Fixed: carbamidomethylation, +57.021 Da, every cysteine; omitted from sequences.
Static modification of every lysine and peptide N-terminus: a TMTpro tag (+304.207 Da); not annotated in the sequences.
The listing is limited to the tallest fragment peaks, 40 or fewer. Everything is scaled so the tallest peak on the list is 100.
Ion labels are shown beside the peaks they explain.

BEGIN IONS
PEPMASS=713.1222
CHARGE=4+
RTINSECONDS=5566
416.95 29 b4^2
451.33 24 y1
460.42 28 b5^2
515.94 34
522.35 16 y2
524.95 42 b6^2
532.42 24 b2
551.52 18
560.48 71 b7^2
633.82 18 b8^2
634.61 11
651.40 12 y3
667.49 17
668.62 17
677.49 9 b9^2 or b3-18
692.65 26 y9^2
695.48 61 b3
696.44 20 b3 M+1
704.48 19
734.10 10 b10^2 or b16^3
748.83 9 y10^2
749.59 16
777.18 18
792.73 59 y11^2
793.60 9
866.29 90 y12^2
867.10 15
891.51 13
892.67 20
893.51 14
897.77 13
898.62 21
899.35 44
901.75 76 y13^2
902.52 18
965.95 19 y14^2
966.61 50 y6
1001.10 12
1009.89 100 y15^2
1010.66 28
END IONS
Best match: NLYHSEAFSINFRDAEEAK (very strong)
Formula: C115[13C]14H195N29[15N]4O39
Theoretical neutral mass: 2848.4641 Da
Bond coverage: 13 of 18
Species: Bos taurus
Neutral mass: 2848.460 Da
Order not shown by the fragments: N1-L2, N11-R13, D14-E16

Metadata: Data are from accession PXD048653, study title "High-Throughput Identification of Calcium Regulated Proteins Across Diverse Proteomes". This sample is of Homo sapiens origin. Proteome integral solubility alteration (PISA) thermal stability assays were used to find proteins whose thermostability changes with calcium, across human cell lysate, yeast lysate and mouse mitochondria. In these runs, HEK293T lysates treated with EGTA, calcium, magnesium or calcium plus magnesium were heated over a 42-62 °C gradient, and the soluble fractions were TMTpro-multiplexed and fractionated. Sample conditions: strain: HEK293T; material: cell lysate, soluble fraction after heating; treatment: thermal gradient 42-62 °C (PISA); fraction: 3. The peptides come from proteins digested with trypsin. Run on Orbitrap Eclipse, fragmented with CID. Fragments were measured at unit resolution, so match them within 0.5 m/z.